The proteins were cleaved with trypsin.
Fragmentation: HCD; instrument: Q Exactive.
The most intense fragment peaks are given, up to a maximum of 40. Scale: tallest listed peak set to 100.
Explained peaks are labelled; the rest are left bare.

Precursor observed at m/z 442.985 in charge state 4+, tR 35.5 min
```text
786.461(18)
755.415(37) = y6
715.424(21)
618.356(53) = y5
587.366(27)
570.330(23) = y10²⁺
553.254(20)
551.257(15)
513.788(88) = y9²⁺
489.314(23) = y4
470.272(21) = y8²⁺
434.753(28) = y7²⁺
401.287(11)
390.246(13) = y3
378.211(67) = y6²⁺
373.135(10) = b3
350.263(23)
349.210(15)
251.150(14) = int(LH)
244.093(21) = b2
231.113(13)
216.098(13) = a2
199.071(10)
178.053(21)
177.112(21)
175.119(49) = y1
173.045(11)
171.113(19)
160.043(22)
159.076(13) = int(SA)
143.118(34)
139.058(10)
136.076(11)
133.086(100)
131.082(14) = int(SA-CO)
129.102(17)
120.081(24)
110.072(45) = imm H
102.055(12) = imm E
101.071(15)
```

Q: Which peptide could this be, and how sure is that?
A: NEESGLISALHEVSKR
Confidence in the match: firm, 99%
Probable second peptide in the scan: VAQWLLR (2+), giving b2 = 171.113, y3 = 401.287, y4 = 587.366, y5 = 715.424, y6 = 786.461